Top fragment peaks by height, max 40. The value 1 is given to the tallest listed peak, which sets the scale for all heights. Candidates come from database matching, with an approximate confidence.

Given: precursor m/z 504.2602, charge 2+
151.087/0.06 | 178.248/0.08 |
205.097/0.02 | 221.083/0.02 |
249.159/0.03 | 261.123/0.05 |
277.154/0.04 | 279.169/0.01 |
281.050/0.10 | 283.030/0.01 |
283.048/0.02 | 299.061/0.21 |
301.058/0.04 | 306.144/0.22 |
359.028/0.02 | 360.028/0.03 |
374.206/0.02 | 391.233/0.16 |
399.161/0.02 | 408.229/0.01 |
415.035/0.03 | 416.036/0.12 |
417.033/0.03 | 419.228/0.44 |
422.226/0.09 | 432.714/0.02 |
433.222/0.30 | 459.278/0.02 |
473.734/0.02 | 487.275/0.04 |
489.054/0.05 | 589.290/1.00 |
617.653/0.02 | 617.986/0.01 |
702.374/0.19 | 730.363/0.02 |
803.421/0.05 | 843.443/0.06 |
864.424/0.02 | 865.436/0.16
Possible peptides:
* AAYLPRMW (0.99)
PTMs: none
Formula: C48H70N12O10S
Intensity explained: 68%
Bond coverage: 4 of 7
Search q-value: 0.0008
Source protein: Protein mono-ADP-ribosyltransferase PARP4 (PARP4, Q9UKK3)
Position in protein: 837-844
Measured neutral mass: 1006.506 Da
Residues the ladder does not order: P5-M7
Ions assigned: y4 = 589.290, b4 = 419.228, y6++ = 433.222, b3 = 306.144, y5 = 702.374, y6 = 865.436, a4 = 391.233, b7 = 803.421, internal-YL = 277.154, internal-YL-CO = 249.159, internal-YLP = 374.206, y1 = 205.097

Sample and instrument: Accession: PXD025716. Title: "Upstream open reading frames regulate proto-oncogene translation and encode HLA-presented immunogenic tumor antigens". Species: Homo sapiens. Sample conditions: material: CD34-enriched hematopoietic progenitor cells from mobilized blood; clinical group: benign (no hematological malignancy); extract: HLA class I peptides (W6/32 immunoaffinity); method: nano-LC-MS/MS, Orbitrap Fusion Lumos, CID, positive. Digestion: none; peptides measured without protease treatment. Fragmentation mode: CID.